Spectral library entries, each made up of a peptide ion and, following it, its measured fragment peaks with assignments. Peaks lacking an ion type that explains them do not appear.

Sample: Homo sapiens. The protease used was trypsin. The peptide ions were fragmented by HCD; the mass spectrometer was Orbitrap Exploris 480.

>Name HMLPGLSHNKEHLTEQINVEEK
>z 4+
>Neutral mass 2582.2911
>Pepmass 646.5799
ProductMz,Intensity,annotation
129.102,100,y1-H2O
130.086,21,y1-NH3
147.113,35,y1
225.098,24,internal SH
241.113,14,a2
258.144,30,y2-H2O
269.106,58,b2
276.155,24,y2
364.179,32,b3-H2O
382.189,30,b3
387.185,15,y3-H2O
405.199,8,y3
461.229,17,b12^3+
498.924,20,b13^3+
499.258,20,b13^3+ 13C
504.262,9,y4
532.605,10,b14^3+
532.940,10,y13^3+
536.264,17,b5
575.621,15,b15^3+
601.287,8,y5-NH3
618.307,60,y5
642.324,26,parent-NH3^4+
642.572,18,parent-NH3^4+ 13C
649.349,14,b6
656.002,10,b17^3+
682.330,9,b12-H2O^2+
691.339,11,b12^2+
694.016,16,b18^3+
694.348,22,b18^3+ 13C
718.371,10,b7-H2O
731.392,20,y6
734.714,18,y19^3+
736.372,15,b7
842.428,11,y7-NH3
855.935,11,y14^2+
859.448,17,y7
926.959,9,b16^2+
988.487,24,y8
1089.543,32,y9
//
Est. probability: 99%

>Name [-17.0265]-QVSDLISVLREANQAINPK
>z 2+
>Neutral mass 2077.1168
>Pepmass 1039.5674
ProductMz,Intensity,annotation
129.102,24,y1-H2O
130.087,6,y1-NH3
147.113,20,y1
201.124,6,internal IS
226.155,13,y2-H2O
244.165,100,y2
313.188,7,internal QAI
341.181,19,y3-NH3
358.208,46,y3
413.166,28,b4
471.295,6,y4
498.256,10,a5
526.249,27,b5
542.329,5,y5
639.333,12,b6
708.358,5,b7-H2O
768.908,9,b14^2+
769.403,11,b14^2+ 13C
784.424,5,y7
804.423,8,b15^2+
807.434,6,b8-H2O
833.488,14,y15^2+
1031.067,10,parent-NH3^2+
1094.629,5,b10
1223.674,6,b11
1253.694,6,y11
1294.695,7,b12
1408.745,10,b13
1422.769,10,y13-NH3
1439.795,11,y13
1536.788,8,b14
1607.850,22,b15
1692.930,23,a16
1720.927,32,b16
1834.971,48,b17
//
Est. probability: 99%

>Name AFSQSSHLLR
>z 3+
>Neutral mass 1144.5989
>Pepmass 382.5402
ProductMz,Intensity,annotation
120.081,100,imm F
158.093,2,y1-NH3
175.119,16,y1
191.118,26,a2
216.097,10,internal SQ
219.113,3,b2
269.677,5,y4^2+
288.202,9,y2
313.191,2,y5^2+
356.709,4,y6^2+
401.287,9,y3
411.732,6,y7-H2O^2+
412.226,12,y7-NH3^2+
455.245,3,y8-H2O^2+
464.254,6,y8^2+
538.343,7,y4
625.375,11,y5
712.409,35,y6
823.440,3,y7-NH3
840.466,3,y7
//
Est. probability: 99%